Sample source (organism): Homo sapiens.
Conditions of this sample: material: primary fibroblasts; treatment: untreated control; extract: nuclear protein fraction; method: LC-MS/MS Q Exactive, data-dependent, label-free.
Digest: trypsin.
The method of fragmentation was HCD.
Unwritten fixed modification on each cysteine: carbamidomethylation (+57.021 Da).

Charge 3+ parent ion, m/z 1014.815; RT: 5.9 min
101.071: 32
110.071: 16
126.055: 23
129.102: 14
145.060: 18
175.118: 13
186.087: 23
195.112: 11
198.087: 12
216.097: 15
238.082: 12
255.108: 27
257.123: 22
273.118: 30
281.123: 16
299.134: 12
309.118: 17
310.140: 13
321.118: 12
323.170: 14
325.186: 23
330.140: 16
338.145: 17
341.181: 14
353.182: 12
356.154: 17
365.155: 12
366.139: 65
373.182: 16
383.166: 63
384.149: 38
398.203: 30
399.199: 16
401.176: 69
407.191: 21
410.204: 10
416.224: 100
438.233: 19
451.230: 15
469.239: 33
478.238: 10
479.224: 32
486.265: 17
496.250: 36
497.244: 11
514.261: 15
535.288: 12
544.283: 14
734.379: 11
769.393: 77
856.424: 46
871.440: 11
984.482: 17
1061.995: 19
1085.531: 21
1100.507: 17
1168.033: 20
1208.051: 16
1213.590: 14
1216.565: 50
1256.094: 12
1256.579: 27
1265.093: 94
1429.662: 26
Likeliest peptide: GSQGAIPPPDKAQHNDSEQTQSPQQPGSR, probability 99%
Mods: none
Molecular formula: C124H196N42O48
Matched intensity: 72%
Cleavages seen: 17 of 28
Protein: Gremlin-1 (GREM1, O60565)
Position in protein: 28-56
Precursor neutral mass: 3041.423 Da
Assignments: 101.071 [immonium Q] | 110.071 [immonium H] | 145.060 [b2] | 175.118 [y1] | 186.087 [int QG] | 195.112 [int PP] | 198.087 [int SQ-H2O] | 216.097 [int SQ] | 255.108 [b3-H2O] | 257.123 [int QQ] | 273.118 [b3] | 310.140 [int PPD] | 330.140 [b4] | 341.181 [int PDK] | 373.182 [a5] | 383.166 [b5-H2O] | 384.149 [b5-NH3] | 399.199 [y4-NH3] | 401.176 [b5] | 407.191 [int PPPD] | 416.224 [y4] | 438.233 [int PPDK] | 451.230 [int PQQP] | 486.265 [a6] | 496.250 [b6-H2O] | 514.261 [b6] | 535.288 [int PPPDK] | 544.283 [y5] | 769.393 [y7] | 856.424 [y8] | 984.482 [y9] | 1061.995 [y19++] | 1085.531 [y10] | 1168.033 [y21++] | 1208.051 [y22-NH3++] | 1213.590 [y11] | 1216.565 [y22++] | 1256.579 [y23-NH3++] | 1265.093 [y23++] | 1429.662 [y13]